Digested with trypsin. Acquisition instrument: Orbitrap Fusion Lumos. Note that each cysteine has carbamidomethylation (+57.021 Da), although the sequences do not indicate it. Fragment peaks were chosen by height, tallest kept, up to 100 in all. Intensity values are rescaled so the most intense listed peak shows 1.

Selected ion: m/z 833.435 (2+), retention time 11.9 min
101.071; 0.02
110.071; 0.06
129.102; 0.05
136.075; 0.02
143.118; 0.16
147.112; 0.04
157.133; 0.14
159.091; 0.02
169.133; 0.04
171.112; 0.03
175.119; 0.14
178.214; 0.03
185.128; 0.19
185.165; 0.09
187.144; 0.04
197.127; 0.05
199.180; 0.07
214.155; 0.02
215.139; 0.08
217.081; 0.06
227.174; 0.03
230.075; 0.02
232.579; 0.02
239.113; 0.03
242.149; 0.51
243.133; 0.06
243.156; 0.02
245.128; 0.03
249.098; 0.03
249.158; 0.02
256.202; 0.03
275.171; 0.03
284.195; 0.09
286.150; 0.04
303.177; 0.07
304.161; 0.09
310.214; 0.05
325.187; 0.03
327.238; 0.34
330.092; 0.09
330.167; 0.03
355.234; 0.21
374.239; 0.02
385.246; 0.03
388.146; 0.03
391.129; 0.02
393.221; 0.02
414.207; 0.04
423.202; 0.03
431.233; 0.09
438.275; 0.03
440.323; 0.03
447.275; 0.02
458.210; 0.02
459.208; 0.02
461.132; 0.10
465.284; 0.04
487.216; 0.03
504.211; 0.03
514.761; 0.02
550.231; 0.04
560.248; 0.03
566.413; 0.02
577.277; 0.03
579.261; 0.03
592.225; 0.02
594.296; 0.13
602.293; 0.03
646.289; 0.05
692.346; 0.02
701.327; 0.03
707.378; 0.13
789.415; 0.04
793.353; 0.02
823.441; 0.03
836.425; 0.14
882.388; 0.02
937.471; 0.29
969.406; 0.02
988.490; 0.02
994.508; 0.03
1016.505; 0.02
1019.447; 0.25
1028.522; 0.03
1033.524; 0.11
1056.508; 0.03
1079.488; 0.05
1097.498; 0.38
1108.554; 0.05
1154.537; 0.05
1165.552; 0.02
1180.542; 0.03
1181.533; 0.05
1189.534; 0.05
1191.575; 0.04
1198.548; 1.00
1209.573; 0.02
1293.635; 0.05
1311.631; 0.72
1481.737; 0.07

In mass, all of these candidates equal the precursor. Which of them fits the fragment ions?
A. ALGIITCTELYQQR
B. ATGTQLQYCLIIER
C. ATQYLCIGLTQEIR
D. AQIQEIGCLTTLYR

Answer: A

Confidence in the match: confident, 99%
Fragment matches: 101.071 -> immonium Q; 136.075 -> immonium Y; 143.118 -> internal LG-CO; 157.133 -> a2; 171.112 -> internal LG; 175.119 -> y1; 185.128 -> b2; 187.144 -> internal IT-CO; 197.127 -> internal IT-H2O; 199.180 -> internal II-CO; 214.155 -> a3; 215.139 -> internal IT; 227.174 -> internal II; 242.149 -> b3; 243.133 -> internal EL; 284.195 -> internal LGI; 286.150 -> y2-NH3; 303.177 -> y2; 327.238 -> a4; 355.234 -> b4; 385.246 -> internal GIIT; 391.129 -> internal CTE; 414.207 -> y3-NH3; 431.233 -> y3; 504.211 -> internal CTEL; 577.277 -> y4-NH3; 594.296 -> y4; 707.378 -> y5; 836.425 -> y6; 937.471 -> y7; 1079.488 -> y8-H2O; 1097.498 -> y8; 1180.542 -> y9-H2O; 1181.533 -> y9-NH3; 1198.548 -> y9; 1311.631 -> y10; 1481.737 -> y12